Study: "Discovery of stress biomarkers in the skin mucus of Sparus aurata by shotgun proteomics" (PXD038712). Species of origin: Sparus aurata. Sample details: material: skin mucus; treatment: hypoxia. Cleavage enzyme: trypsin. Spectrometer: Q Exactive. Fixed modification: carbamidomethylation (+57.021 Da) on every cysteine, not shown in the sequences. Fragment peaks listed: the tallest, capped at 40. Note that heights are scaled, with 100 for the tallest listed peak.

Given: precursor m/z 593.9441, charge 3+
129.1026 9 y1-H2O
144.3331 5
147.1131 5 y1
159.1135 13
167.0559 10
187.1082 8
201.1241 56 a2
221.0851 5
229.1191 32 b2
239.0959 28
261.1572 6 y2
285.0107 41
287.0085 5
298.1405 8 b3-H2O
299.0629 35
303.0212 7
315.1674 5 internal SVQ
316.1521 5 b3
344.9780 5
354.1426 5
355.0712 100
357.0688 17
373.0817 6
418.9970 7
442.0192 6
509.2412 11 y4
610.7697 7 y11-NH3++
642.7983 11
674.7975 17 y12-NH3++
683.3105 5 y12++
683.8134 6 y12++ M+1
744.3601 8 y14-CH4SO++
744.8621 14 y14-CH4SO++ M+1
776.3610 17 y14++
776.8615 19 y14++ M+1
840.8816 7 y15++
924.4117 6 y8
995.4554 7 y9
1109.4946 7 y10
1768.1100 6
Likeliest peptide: VESVQQNAGKDDTM[Oxidation]NK (confident)
Intensity explained: 44%
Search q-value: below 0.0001
Protein match: Uncharacterized protein (A0A671YKG0)
Protein positions: 693-708
Order not shown by the fragments: G9-D12, T13-M14